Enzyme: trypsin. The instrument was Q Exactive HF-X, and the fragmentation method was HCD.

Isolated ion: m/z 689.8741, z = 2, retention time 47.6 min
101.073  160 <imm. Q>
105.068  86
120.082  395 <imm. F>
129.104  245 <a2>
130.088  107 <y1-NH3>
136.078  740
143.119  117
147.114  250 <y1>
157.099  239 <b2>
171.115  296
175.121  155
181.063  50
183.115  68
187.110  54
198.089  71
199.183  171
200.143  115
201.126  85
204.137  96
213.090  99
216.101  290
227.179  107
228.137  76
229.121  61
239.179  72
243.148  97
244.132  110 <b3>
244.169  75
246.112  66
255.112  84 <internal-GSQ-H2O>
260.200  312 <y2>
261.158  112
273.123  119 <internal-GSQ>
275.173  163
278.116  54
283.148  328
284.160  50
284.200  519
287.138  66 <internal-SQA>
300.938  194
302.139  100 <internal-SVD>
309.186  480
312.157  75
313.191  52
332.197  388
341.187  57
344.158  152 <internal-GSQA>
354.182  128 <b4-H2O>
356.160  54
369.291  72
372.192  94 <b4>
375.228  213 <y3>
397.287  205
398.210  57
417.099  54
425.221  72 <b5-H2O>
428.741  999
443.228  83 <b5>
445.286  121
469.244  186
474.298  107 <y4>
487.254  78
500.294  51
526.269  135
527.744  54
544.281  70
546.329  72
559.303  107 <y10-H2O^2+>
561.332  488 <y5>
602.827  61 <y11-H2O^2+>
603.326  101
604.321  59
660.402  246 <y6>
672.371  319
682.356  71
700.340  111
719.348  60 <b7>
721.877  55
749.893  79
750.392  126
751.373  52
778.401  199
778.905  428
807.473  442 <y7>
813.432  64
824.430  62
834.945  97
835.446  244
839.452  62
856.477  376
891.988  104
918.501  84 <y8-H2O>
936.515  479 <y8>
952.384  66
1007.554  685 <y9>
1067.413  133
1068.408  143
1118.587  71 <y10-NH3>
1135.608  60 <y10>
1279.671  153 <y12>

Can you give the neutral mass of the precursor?
The expression (m/z − 1.00728) × 2 evaluates to 1377.734 Da.

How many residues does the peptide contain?
13 residues in total.

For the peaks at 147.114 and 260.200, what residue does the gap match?
The gap is 113.086, which matches leucine or isoleucine (L/I), residue mass 113.084.

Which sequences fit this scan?
1. VGSQAEFVSVDLK	0.99

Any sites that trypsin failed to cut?
No missed cleavages.

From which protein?
Ribosomal RNA small subunit methyltransferase E (KII88_06360, A0AB35G027, Leuconostoc gelidum), residues 35 to 47; number of other genes with the same peptide: 1.